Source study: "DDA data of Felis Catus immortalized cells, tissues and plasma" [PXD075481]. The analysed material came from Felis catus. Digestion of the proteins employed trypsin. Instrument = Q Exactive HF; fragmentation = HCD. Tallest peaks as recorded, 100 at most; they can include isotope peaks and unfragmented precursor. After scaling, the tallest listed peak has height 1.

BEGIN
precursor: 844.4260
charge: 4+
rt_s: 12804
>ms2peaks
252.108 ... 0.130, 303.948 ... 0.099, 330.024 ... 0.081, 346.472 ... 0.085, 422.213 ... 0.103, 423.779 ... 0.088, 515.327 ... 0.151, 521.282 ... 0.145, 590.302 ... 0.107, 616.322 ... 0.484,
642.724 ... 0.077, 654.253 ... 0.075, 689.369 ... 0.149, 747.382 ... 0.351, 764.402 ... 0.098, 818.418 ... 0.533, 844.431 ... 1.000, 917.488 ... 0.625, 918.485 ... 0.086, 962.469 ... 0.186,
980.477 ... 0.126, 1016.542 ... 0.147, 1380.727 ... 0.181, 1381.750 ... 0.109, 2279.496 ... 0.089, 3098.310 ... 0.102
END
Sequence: NHGLVSVGESVEEAFYYIHNLVVACEIQVR, 0.90
PTMs: none
Monoisotopic mass: 3373.6765 Da
Precursor error: -0.5 ppm
Intensity explained: 58%
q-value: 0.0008
Source protein: Class II aldolase/adducin N-terminal domain-containing protein (ADD1, A0ABI7ZVS1)
Residues: 301-330
Species: Felis catus
Measured neutral mass: 3373.675 Da
Order not fixed by the main ion series: N1-H2, G3-L4, S6-G8, E9-S10, V11-I18, H19-L21, C25-E26, I27-R30
Ion assignments: b2 252.108; b4 422.213; y4 515.327; b5 521.282; b6-H2O 590.302; b7-H2O 689.369; y6 747.382; b8 764.402; y7 818.418; y8 917.488; y8 M+1 918.485; b10-H2O 962.469; b10 980.477; y9 1016.542; y12 1380.727